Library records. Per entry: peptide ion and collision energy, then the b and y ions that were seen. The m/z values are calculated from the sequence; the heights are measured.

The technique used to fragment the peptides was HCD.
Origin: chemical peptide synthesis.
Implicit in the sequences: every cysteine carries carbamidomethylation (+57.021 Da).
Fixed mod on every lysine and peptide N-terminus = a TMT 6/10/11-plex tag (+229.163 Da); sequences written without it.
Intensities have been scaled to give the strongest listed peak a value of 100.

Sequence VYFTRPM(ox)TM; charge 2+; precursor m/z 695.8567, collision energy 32
150.058 : 7 <y1>;
251.106 : 23 <y2>;
329.239 : 100 <b1>;
398.141 : 2 <y3>;
448.763 : 72 <b5++>;
492.302 : 42 <b2>;
495.194 : 29 <y4>;
497.290 : 4 <b6++>;
570.807 : 6 <b7++>;
621.331 : 17 <b8++>;
639.370 : 48 <b3>;
651.295 : 6 <y5>;
740.418 : 30 <b4>;
752.343 : 6 <y6>;
896.519 : 13 <b5>;
899.411 : 11 <y7>;
1062.475 : 47 <y8>

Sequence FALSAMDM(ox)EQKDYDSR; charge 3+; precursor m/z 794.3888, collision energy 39
175.119 : 10 <y1>;
262.151 : 100 <y2>;
377.178 : 2 <y3>;
377.239 : 17 <b1>;
448.276 : 19 <b2>;
540.241 : 16 <y4>;
561.360 : 12 <b3>;
570.796 : 3 <y7++>;
648.392 : 10 <b4>;
655.268 : 2 <y5>;
719.429 : 10 <b5>;
850.469 : 3 <b6>;
965.496 : 9 <b7>

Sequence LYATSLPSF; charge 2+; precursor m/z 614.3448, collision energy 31
166.086 : 8 <y1>;
253.118 : 23 <y2>;
343.254 : 7 <b1>;
350.171 : 68 <y3>;
506.318 : 7 <b2>;
577.355 : 24 <b3>;
678.402 : 22 <b4>;
765.434 : 100 <b5>;
878.518 : 59 <b6>;
1062.603 : 2 <b8>

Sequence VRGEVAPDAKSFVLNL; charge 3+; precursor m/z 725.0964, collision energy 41
132.102 : 12 <y1>;
243.174 : 5 <b2++>;
246.145 : 32 <y2>;
271.684 : 4 <b3++>;
329.239 : 9 <b1>;
336.206 : 67 <b4++>;
385.740 : 27 <b5++>;
421.258 : 47 <b6++>;
469.785 : 11 <b7++>;
525.331 : 4 <y7++>;
527.298 : 100 <b8++>;
542.361 : 3 <b3>;
562.817 : 9 <b9++>;
605.366 : 12 <y5>;
671.404 : 27 <b4>;
692.398 : 3 <y6>;
741.446 : 52 <b10++>;
770.472 : 23 <b5>;
784.962 : 73 <b11++>;
816.464 : 5 <y13++>;
841.509 : 35 <b6>;
858.496 : 97 <b12++>;
908.030 : 36 <b13++>;
964.572 : 7 <b14++>;
1021.594 : 4 <b15++>;
1053.589 : 45 <b8>;
1124.626 : 8 <b9>

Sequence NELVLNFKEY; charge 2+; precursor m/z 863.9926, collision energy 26
344.213 : 19 <b1>;
473.256 : 59 <b2>;
586.340 : 62 <b3>;
668.382 : 21 <y3>;
685.408 : 70 <b4>;
708.934 : 61 <b8++>;
773.456 : 100 <b9++>;
798.492 : 43 <b5>;
815.450 : 24 <y4>;
912.535 : 25 <b6>;
929.493 : 49 <y5>;
1042.577 : 60 <y6>;
1059.604 : 10 <b7>;
1141.646 : 32 <y7>;
1254.729 : 27 <y8>;
1383.772 : 13 <y9>

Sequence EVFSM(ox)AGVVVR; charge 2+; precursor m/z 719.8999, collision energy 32
175.119 : 100 <y1>;
274.187 : 8 <y2>;
359.213 : 93 <b1>;
373.256 : 6 <y3>;
458.281 : 60 <b2>;
529.346 : 10 <y5>;
600.383 : 22 <y6>;
605.350 : 40 <b3>;
692.382 : 31 <b4>;
747.418 : 4 <y7>;
834.450 : 9 <y8>;
839.417 : 8 <b5>;
910.454 : 10 <b6>;
967.476 : 28 <b7>;
981.519 : 15 <y9>;
1066.544 : 19 <b8>;
1080.587 : 19 <y10>;
1165.612 : 9 <b9>;
1264.681 : 11 <b10>